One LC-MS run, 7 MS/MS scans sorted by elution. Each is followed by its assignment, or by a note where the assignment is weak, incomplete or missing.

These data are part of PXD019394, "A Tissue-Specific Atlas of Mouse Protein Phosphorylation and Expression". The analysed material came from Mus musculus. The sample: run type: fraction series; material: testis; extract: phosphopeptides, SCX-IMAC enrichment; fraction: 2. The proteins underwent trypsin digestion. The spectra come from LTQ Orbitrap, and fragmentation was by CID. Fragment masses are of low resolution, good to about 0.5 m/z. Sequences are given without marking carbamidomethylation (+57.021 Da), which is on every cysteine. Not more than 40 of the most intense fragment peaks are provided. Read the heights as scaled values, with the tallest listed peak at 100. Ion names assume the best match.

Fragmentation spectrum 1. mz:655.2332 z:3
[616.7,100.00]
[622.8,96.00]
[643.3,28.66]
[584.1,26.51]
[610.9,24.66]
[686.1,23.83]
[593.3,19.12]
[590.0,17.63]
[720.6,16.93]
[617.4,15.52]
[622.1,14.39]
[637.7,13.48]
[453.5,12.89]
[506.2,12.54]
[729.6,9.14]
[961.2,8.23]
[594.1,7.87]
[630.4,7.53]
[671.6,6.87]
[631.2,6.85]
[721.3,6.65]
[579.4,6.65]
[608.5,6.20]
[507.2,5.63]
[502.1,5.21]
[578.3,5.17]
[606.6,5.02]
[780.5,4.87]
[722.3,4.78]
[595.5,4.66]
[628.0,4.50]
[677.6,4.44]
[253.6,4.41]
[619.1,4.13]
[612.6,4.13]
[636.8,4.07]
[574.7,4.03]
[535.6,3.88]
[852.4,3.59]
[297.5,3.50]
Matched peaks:
mz,ion
506.2,y4
253.6,y4++
502.1,y9++
961.2,b8
622.1,b11++
453.5,y9-H3PO4++
636.8,y12-H3PO4++
584.1,b10-H2O++
637.7,b12-H3PO4++
593.3,y5 or b10++
686.1,y12++ or b12++
720.6,y13-H3PO4++ or b13-H2O++
729.6,b13++ or b14-H3PO4++
622.8,p-H3PO4+++
507.2,y4 isotope
Top candidate: THSTS[Phospho]S[Phospho]SIGS[Phospho]GESPFSR
ID confidence: 5%
Alternatives: T[Phospho]HS[Phospho]TSSSIGS[Phospho]GESPFSR 5%; THS[Phospho]TSS[Phospho]SIGS[Phospho]GESPFSR 5%; THS[Phospho]TS[Phospho]SSIGS[Phospho]GESPFSR 5%
The doubt is over which residue is modified.

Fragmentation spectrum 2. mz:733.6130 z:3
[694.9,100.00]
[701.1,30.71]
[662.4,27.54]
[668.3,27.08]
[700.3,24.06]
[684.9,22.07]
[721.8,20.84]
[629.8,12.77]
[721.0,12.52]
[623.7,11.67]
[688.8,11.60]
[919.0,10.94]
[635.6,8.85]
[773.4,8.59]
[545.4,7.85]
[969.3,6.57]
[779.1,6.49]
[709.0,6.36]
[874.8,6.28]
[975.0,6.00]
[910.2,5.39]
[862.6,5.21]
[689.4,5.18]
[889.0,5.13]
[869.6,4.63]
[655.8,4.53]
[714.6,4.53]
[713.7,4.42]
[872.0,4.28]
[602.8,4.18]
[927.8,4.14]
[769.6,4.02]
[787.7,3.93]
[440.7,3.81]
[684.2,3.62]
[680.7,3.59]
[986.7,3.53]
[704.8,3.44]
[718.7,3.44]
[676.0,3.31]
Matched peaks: none made
Top candidate: unassigned

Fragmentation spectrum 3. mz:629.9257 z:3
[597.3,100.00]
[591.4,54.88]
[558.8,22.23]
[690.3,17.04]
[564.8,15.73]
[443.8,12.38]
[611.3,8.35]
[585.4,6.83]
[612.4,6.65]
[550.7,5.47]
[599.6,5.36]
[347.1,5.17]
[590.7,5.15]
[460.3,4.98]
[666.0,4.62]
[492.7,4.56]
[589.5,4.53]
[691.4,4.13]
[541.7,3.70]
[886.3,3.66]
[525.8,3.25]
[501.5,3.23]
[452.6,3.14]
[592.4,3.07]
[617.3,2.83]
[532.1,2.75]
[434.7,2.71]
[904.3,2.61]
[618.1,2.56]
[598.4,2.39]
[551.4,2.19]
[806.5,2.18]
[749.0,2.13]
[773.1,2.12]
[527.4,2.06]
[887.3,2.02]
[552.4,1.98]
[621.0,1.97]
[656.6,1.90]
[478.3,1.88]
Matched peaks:
mz,ion
347.1,y3
460.3,y4
690.3,y6
443.8,y8++
527.4,y9++
611.3,y15+++
599.6,b10++
904.3,b8-H3PO4
452.6,b8-H3PO4++
666.0,b12-H3PO4++
773.1,b14-H3PO4++
597.3,p-H3PO4+++
691.4,y6 isotope
Top candidate: GS[Phospho]LS[Phospho]RSSS[Phospho]PVTELTAR
ID confidence: 30%
Alternatives: GS[Phospho]LSRS[Phospho]SS[Phospho]PVTELTAR 20%; GSLS[Phospho]RS[Phospho]SS[Phospho]PVTELTAR 10%; GS[Phospho]LSRSS[Phospho]S[Phospho]PVTELTAR 10%
The doubt is over which residue is modified.

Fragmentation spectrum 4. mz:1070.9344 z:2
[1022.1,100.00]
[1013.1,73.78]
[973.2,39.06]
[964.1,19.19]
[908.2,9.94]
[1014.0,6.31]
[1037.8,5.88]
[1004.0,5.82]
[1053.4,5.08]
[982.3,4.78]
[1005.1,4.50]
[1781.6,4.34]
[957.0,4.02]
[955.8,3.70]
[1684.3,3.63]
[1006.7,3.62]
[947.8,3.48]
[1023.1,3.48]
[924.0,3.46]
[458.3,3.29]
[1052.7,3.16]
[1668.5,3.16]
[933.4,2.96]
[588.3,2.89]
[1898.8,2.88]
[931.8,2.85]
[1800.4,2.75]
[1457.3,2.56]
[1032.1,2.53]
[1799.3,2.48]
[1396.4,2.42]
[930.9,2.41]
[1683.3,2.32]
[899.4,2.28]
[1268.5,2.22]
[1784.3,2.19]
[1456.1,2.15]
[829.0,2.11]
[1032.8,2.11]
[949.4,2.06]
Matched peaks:
mz,ion
458.3,y4
957.0,y15++
1781.6,y14-NH3
908.2,y15-H3PO4++
899.4,a7
1022.1,p-H3PO4++
Top candidate: LDNVS[Phospho]HT[Phospho]PSS[Phospho]YIETLPK
ID confidence: 20%
Alternatives: LDNVSHT[Phospho]PSS[Phospho]Y[Phospho]IETLPK 20%; LDNVS[Phospho]HT[Phospho]PS[Phospho]SYIETLPK 15%; LDNVSHT[Phospho]PS[Phospho]S[Phospho]YIETLPK 15%
The doubt is over which residue is modified.

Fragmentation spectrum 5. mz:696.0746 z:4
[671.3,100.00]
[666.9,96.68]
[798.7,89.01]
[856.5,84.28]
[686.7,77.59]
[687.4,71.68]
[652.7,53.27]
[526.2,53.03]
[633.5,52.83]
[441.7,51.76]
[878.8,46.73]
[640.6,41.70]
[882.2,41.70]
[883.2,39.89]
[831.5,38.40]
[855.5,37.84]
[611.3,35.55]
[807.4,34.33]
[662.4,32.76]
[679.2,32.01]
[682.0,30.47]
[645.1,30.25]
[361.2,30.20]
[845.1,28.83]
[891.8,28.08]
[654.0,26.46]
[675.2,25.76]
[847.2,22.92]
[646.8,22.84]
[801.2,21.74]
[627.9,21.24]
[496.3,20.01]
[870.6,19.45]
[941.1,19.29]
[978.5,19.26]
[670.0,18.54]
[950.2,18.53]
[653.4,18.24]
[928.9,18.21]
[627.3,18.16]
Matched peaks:
mz,ion
361.2,y3
882.2,y8
670.0,b9
654.0,b16++
950.2,b23++
978.5,b24++
671.3,p-H3PO4++++
Top candidate: ATAAAAAAAAAAS[Phospho]VASASSSSTAGS[Phospho]PTVLTK picked at isotope +1
ID confidence: 10%
Alternatives: ATAAAAAAAAAASVAS[Phospho]ASSSSTAGS[Phospho]PTVLTK picked at isotope +1 10%; ATAAAAAAAAAASVASAS[Phospho]SSSTAGS[Phospho]PTVLTK picked at isotope +1 5%; ATAAAAAAAAAASVASASSSS[Phospho]TAGS[Phospho]PTVLTK picked at isotope +1 5%
The doubt is over which residue is modified.

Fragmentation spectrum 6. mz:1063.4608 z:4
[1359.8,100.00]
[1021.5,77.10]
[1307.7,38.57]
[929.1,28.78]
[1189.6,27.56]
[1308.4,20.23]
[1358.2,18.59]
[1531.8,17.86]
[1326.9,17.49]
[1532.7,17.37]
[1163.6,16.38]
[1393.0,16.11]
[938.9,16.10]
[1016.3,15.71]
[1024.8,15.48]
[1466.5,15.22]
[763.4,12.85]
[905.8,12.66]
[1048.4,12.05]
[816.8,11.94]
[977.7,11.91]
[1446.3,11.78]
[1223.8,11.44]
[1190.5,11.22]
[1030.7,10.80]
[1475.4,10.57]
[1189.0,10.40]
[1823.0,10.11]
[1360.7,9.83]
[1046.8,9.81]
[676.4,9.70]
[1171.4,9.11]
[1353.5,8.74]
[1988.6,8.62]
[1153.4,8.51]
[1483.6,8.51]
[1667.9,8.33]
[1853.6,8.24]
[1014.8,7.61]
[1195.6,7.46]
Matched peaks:
mz,ion
676.4,y6
763.4,y7
1189.6,y11
1359.8,y24++
1021.5,b10
1308.4,b23++
1358.2,b24++
1475.4,b26++
1171.4,y11-H2O
1823.0,b18-H3PO4
1190.5,y11 isotope
Top candidate: VAPPPPALT[Phospho]PDS[Phospho]QTVDSSCKT[Phospho]PEVSFLPEEASEDTGVR
ID confidence: 10%
Alternatives: VAPPPPALT[Phospho]PDSQTVDS[Phospho]SCKT[Phospho]PEVSFLPEEASEDTGVR 10%; VAPPPPALT[Phospho]PDSQTVDSS[Phospho]CKT[Phospho]PEVSFLPEEASEDTGVR 10%; VAPPPPALT[Phospho]PDS[Phospho]QTVDSS[Phospho]CKTPEVSFLPEEASEDTGVR 5%
The doubt is over which residue is modified.

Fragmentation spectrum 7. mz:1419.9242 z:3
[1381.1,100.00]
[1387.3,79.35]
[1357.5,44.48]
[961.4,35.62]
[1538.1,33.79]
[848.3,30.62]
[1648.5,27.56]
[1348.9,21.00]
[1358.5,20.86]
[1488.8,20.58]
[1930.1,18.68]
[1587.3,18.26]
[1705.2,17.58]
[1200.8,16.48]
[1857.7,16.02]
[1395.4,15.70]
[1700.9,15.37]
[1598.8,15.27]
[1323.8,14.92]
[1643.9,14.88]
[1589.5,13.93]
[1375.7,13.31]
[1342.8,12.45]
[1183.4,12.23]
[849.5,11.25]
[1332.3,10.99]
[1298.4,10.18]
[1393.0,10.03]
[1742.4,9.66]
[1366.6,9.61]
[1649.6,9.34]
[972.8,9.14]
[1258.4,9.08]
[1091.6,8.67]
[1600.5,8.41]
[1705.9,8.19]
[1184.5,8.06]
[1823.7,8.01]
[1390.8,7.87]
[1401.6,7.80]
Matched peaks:
mz,ion
848.3,y7
961.4,y8
1357.5,y12
1857.7,y16
1332.3,y22++
1587.3,y26++
1643.9,y27++
1700.9,y28++
1381.1,y35+++
1183.4,b11
1298.4,b12
1200.8,b20++
1648.5,b28++
1705.2,b29++
1366.6,y23-H3PO4++
1823.7,y31-H3PO4++
1401.6,b24-H3PO4++
1258.4,b21++ or y21-H2O++
1348.9,y34+++ or y35-H3PO4+++
1538.1,y25++ or y26-H3PO4++
1930.1,y32++ or y33-H3PO4++
1387.3,p-H3PO4+++
849.5,y7 isotope
1184.5,b11 isotope
1358.5,y12 isotope
Top candidate: DPSVDITQDLVDES[Phospho]EEERFDDMS[Phospho]SPGLELPSCELSR picked at isotope +1
ID confidence: 40%
Alternatives: DPSVDITQDLVDES[Phospho]EEERFDDMSS[Phospho]PGLELPSCELSR picked at isotope +1 35%
The doubt is over which residue is modified.